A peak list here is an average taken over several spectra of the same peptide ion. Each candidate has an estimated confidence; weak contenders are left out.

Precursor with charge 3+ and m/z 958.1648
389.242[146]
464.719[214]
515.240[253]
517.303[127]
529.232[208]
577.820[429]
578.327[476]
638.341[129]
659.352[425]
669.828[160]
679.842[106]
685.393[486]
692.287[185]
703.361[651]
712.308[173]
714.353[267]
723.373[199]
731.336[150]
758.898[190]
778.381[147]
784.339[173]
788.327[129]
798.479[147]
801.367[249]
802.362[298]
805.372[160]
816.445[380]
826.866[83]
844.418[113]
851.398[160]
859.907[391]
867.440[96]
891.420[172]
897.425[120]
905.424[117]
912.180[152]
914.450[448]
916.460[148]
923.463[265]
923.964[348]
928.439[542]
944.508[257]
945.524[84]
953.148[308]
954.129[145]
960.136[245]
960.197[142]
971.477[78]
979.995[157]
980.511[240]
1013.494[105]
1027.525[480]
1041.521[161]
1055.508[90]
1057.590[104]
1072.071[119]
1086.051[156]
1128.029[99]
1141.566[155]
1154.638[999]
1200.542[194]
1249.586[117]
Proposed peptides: {"AINTDSQALINSQAQYPLQIGEQLTR": 0.99}
Modifications: none | Formula: C123H202N36O43 | Calculated monoisotopic mass: 2871.4726 Da | Explained intensity: 55% | Cleavages seen: 16 of 25 | Residues the ladder does not order: A1-D5, S6-Q7, S12-Q13, G21-E22, L24-R26
Assignments:
y10: 1154.638
y6: 703.361
b10: 1027.525
y10++ iso1: 578.327
b9: 914.450
y10++: 577.820
y11++: 659.352
y7: 816.445
y16++ iso1: 923.964
y16++: 923.463
y8: 944.508
b5: 515.240
b8: 801.367
y17++ iso1: 980.511
y12++: 723.373
y13++: 758.898
b8-NH3: 784.339
b7-H2O: 712.308
y17++: 979.995
b11: 1141.566
y3: 389.242
internal-PLQIGE: 638.341
y4: 517.303
b9-NH3: 897.425
y19++: 1072.071
y9: 1057.590
y8 iso1: 945.524
y17-NH3++: 971.477

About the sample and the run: The sample analysed here came from Zea mays. Fragmentation type: CID.